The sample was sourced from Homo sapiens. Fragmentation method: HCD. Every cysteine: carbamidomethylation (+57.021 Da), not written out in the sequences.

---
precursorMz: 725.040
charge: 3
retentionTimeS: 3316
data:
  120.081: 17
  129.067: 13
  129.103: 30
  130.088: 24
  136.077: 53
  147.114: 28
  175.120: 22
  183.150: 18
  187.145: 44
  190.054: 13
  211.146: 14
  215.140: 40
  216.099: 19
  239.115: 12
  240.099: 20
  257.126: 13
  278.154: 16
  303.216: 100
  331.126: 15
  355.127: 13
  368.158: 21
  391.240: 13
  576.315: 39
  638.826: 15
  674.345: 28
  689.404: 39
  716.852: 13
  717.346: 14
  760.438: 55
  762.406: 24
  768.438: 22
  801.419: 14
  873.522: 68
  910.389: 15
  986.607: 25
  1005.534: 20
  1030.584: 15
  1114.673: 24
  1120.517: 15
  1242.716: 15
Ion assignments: 175.120 [y1], 187.145 [internal-TI-CO], 215.140 [internal-TI], 216.099 [b2], 257.126 [internal-QQ], 303.216 [y2], 331.126 [b3], 576.315 [y5], 689.404 [y6], 760.438 [y7], 873.522 [y8], 986.607 [y9], 1114.673 [y10], 1242.716 [y11]
ID: TNDEETIQQQILALSADKR
Chance of being right: 0.90
Competing matches: none close
Modified residues: none
Formula: C90H153N27O35
Explained intensity: 51%
Cleavages seen: 11 of 18
Taxon: Homo sapiens